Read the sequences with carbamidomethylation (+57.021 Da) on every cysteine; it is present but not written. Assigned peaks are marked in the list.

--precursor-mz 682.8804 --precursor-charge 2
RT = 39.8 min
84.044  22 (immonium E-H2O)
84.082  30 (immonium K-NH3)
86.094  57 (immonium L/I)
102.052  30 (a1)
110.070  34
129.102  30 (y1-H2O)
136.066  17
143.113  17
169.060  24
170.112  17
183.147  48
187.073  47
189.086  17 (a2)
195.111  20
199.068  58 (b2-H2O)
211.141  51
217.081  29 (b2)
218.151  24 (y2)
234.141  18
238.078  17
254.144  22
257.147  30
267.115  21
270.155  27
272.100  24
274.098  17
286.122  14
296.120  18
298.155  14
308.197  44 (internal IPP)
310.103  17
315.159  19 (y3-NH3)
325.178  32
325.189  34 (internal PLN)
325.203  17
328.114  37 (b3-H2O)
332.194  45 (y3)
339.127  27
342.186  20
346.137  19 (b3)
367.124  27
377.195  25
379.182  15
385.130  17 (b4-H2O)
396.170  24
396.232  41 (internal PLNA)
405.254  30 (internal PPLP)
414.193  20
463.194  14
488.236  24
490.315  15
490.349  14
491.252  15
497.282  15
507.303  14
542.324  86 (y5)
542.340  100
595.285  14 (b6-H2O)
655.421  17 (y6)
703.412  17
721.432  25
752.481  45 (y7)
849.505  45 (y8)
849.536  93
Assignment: ESEGIPPLPLNAK 99%
Formula: C61H101N15O20; Monoisotopic mass: 1363.7347 Da; Mass error: +8.4 ppm; Matched intensity: 43%; Order not fixed by the main ion series: E1-S2, G4-I5, P9-L10, A12-K13

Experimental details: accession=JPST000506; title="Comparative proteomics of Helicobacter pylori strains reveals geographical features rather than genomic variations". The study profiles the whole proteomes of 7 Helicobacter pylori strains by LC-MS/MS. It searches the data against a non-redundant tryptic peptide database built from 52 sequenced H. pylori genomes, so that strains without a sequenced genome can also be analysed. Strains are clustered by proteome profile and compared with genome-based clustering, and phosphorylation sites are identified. Sample details: organism: Helicobacter pylori. Proteins were cut into peptides with trypsin.